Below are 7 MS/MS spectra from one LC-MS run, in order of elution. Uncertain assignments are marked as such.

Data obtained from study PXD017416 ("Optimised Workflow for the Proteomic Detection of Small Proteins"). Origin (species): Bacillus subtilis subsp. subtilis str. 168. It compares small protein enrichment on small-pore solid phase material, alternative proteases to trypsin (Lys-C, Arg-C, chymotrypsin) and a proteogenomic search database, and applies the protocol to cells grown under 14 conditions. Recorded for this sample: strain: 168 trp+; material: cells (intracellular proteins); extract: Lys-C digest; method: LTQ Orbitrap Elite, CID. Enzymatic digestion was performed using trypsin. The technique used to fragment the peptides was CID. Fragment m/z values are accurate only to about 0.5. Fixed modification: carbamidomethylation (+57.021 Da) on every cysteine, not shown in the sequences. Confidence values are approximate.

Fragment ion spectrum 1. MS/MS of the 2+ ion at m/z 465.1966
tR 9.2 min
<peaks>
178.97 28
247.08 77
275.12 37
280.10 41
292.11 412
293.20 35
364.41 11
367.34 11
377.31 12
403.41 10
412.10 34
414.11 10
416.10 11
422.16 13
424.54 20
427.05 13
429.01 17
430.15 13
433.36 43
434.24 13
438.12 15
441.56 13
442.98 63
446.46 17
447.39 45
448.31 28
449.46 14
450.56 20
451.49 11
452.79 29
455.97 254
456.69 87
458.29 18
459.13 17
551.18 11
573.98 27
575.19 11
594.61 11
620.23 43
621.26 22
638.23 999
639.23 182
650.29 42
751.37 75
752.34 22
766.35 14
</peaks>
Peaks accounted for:
ion	m/z
y1 +C	178.97
y2 +T	280.10
y5 +PNM[Oxidation]	638.23
b2 +YK	292.11
b5 +PNM[Oxidation]	650.29
b6 +T	751.37
y5-H2O	620.23
b2-NH3	275.12
precursor-H2O++	455.97
y5 13C	639.23
b6 13C	752.34
Candidate: YKPNM[Oxidation]TC
Estimated probability: 99%
Runners-up: none
Organism: Bacillus subtilis
Observed mass: 928.379 Da

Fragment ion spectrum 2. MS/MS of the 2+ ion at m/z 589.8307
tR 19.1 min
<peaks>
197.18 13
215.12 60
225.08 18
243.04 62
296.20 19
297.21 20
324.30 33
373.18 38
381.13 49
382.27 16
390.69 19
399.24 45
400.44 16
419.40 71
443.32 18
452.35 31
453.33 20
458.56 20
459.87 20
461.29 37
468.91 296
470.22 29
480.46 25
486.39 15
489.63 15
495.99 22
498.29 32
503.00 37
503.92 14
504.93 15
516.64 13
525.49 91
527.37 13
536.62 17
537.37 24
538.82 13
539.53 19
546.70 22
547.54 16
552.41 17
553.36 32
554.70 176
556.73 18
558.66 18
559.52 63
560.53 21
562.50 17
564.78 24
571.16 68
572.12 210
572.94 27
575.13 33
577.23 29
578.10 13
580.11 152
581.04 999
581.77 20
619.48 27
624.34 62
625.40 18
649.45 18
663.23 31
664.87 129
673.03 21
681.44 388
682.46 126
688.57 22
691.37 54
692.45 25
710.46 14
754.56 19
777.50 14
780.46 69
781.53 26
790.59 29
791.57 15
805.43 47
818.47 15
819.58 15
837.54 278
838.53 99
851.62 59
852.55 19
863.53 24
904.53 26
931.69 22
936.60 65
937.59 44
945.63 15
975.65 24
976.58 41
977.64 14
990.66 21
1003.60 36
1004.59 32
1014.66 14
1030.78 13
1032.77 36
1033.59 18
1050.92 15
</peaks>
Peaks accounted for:
ion	m/z
y4	461.29
y5 +Y	624.34
y6 +G	681.44
y7 +V	780.46
y8 +G	837.54
y9 +V	936.60
y9++	468.91
y10++ +L	525.49
b2 +EL	243.04
b4 +VG	399.24
b5 +V	498.29
b3-H2O	324.30
b4-H2O	381.13
b6-H2O	537.37
a2	215.12
precursor-H2O++	581.04
b4-H2O 13C	382.27
b4 13C	400.44
y5 13C	625.40
y6 13C	682.46
y7 13C	781.53
y8 13C	838.53
y9 13C	937.59
Candidate: ELVGVGYRASK
Estimated probability: 99%
Runners-up: none
Organism: Bacillus subtilis
Observed mass: 1177.647 Da

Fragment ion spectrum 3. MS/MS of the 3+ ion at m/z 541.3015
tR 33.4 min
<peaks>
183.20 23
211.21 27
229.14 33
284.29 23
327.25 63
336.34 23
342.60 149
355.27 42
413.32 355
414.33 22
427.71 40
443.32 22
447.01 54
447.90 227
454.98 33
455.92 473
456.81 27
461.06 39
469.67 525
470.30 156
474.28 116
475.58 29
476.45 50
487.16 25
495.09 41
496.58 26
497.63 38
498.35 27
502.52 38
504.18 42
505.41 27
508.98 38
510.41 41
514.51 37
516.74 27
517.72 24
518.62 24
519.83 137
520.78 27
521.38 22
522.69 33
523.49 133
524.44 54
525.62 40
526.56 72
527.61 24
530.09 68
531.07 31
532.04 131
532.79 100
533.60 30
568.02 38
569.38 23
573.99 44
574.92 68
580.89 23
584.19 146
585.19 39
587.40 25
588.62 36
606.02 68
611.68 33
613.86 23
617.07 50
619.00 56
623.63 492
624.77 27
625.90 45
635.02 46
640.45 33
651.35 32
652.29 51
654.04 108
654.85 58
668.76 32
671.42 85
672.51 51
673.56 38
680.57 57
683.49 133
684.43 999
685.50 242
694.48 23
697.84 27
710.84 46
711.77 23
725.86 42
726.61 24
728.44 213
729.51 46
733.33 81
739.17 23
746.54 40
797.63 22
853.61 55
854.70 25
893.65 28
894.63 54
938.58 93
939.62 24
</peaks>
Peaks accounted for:
ion	m/z
y4	474.28
y5 +L	587.40
y6 +P	684.43
y8 +PI	894.63
y8++	447.90
y10++ +SG	519.83
b1 +[Delta:H(2)C(2)]-R	183.20
b3 +SG	327.25
b7	671.42
b8 +G	728.44
b9++ +P	413.32
b10 +I	938.58
b10++	469.67
b13++ +PLP	623.63
y6 13C	685.50
b8 13C	729.51
b10 13C	939.62
Candidate: [Delta:H(2)C(2)]-RSGASVSGPIPLPTEK
Estimated probability: 75%
Runners-up: none of these, 25%
Observed mass: 1620.883 Da

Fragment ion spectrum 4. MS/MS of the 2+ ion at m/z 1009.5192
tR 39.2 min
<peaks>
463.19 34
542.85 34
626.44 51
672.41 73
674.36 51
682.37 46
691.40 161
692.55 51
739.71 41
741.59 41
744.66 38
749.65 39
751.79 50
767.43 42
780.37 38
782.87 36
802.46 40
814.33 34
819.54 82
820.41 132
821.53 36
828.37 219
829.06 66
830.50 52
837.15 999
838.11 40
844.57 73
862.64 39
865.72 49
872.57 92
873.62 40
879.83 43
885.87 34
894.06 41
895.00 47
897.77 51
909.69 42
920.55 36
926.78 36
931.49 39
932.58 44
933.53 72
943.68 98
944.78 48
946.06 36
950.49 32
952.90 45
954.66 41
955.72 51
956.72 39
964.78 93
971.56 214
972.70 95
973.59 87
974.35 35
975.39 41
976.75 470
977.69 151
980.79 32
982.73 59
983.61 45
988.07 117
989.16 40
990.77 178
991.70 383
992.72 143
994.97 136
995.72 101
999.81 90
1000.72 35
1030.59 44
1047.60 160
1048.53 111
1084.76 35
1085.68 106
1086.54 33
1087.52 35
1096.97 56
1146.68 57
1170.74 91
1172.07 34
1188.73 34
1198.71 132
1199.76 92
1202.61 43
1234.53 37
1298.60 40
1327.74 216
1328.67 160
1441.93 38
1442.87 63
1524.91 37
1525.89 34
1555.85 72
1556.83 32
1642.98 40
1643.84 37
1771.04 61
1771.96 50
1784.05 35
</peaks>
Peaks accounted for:
ion	m/z
y4	463.19
y6 +NN	691.40
y7 +Q[Deamidated]	820.41
y8 +L	933.53
y9 +N	1047.60
y10 +V	1146.68
y15++	837.15
b6	672.41
b8 +SL	872.57
b9 +V	971.56
b10 +N	1085.68
b11 +L	1198.71
b12 +Q[Deamidated]	1327.74
b13 +N	1441.93
b14 +N	1555.85
b15 +S	1642.98
y7-H2O	802.46
y9-NH3	1030.59
b9-NH3	954.66
a8	844.57
a11	1170.74
y6 13C	692.55
y7 13C	821.53
b8 13C	873.62
b9 13C	972.70
y9 13C	1048.53
b10 13C	1086.54
b11 13C	1199.76
b12 13C	1328.67
b14 13C	1556.83
b15 13C	1643.84
Candidate: MVDGIRSLVNLQ[Deamidated]NNSQTK
Estimated probability: 95%
Runners-up: none
Organism: Bacillus subtilis
Observed mass: 2017.024 Da

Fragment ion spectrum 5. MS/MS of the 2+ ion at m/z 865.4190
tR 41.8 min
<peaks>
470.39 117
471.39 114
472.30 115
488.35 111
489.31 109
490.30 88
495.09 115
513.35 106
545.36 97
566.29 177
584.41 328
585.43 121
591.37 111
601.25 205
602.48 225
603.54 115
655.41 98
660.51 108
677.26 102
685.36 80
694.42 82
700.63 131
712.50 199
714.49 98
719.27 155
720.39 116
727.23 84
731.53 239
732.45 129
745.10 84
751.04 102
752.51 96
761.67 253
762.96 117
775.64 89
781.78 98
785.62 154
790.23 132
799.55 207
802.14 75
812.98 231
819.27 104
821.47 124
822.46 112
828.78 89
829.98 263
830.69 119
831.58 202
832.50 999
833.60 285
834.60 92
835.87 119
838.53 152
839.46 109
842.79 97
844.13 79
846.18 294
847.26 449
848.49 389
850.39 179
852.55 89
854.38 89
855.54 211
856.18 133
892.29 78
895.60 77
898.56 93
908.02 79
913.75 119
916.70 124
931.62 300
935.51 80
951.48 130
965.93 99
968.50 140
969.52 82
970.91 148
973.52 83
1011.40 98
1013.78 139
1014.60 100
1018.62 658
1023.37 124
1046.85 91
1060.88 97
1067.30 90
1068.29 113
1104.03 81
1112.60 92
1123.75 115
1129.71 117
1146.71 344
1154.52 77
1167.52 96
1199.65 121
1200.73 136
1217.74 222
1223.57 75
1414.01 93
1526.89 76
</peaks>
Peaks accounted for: -
Candidate: none found
Observed mass: 1728.823 Da

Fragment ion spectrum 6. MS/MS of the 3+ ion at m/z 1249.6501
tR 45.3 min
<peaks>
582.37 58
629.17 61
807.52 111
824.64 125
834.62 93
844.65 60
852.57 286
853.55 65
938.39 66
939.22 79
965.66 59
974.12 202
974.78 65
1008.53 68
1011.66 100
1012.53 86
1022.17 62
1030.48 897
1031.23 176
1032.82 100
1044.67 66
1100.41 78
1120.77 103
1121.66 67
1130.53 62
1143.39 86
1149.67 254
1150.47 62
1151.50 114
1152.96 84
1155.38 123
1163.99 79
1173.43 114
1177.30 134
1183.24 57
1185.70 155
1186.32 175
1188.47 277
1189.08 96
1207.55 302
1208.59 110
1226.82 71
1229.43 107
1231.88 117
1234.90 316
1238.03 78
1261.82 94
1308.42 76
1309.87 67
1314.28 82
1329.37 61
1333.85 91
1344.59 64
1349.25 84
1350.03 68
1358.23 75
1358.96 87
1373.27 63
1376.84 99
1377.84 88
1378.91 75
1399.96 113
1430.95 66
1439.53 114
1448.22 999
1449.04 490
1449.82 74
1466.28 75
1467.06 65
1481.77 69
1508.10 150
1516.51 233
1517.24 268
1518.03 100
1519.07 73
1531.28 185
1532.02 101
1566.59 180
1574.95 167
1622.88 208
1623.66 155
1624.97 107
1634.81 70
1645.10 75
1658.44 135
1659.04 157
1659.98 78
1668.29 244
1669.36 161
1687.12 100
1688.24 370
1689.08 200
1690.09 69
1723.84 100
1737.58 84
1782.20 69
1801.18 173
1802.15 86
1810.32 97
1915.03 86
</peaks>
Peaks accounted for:
ion	m/z
y10	1032.82
y12 +QT	1261.82
y13 +D	1376.84
y16 +PTI	1688.24
y16++	844.65
y18 +NL	1915.03
y21++ +TRQ[Deamidated]	1151.50
y22++ +L	1207.55
y26++	1399.96
y27++ +P	1448.22
y28++ +H	1517.24
y30++ +TD	1624.97
y33++ +VQS	1782.20
b8	852.57
b12	1234.90
b13 +V	1333.85
b18++	974.12
b19++ +L	1030.48
b22++ +PTI	1186.32
b29++	1566.59
b31++ +LA	1658.44
b8-H2O	834.62
b21-H2O++	1120.77
a8	824.64
b32++ or b16-NH3	1687.12
y17 or b34++	1801.18
b8 13C	853.55
y13 13C	1377.84
y16 13C	1689.08
Candidate: LAVQSTDHPTALVLTRQ[Deamidated]NLPTIDQTSEEALAGVEK
Estimated probability: 60%
Runners-up: LAVQSTDHPTALVLTRQN[Deamidated]LPTIDQTSEEALAGVEK, 35%
The site of the modification is ambiguous.
Organism: Bacillus subtilis
Observed mass: 3745.928 Da

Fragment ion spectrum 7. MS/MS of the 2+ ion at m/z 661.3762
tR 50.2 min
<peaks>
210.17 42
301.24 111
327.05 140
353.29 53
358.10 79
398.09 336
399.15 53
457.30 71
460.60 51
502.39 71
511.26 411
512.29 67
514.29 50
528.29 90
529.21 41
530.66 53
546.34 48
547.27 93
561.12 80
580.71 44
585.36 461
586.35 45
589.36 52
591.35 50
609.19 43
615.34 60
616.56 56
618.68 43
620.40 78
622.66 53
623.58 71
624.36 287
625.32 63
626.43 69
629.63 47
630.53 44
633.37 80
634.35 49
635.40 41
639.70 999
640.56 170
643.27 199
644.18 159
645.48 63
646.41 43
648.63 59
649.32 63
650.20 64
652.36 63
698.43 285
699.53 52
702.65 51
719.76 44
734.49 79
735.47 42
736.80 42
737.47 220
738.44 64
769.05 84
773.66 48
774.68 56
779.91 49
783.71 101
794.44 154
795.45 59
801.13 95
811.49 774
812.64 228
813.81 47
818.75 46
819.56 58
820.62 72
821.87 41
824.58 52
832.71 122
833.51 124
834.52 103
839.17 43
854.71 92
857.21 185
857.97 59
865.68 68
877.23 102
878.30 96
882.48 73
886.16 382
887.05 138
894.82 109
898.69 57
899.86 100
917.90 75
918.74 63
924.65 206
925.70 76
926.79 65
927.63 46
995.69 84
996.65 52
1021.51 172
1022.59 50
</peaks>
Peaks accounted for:
ion	m/z
y3 +GPK	301.24
y5 +VG	457.30
y6 +A	528.29
y7 +G	585.36
y8 +L	698.43
y9 +L	811.49
y10 +I	924.65
y11 +A	995.69
b3 +[Delta:H(2)C(2)]-NAD	327.05
b4 +A	398.09
b5 +I	511.26
b6 +L	624.36
b7 +L	737.47
b8 +G	794.44
b11 +AVG	1021.51
b4 13C	399.15
b5 13C	512.29
y6 13C	529.21
y7 13C	586.35
b6 13C	625.32
y8 13C	699.53
b7 13C	738.44
b8 13C	795.45
y9 13C	812.64
y10 13C	925.70
y11 13C	996.65
b11 13C	1022.59
Candidate: [Delta:H(2)C(2)]-NADAILLGAVGGPK
Estimated probability: 90%
Runners-up: none
Organism: Bacillus subtilis
Observed mass: 1320.738 Da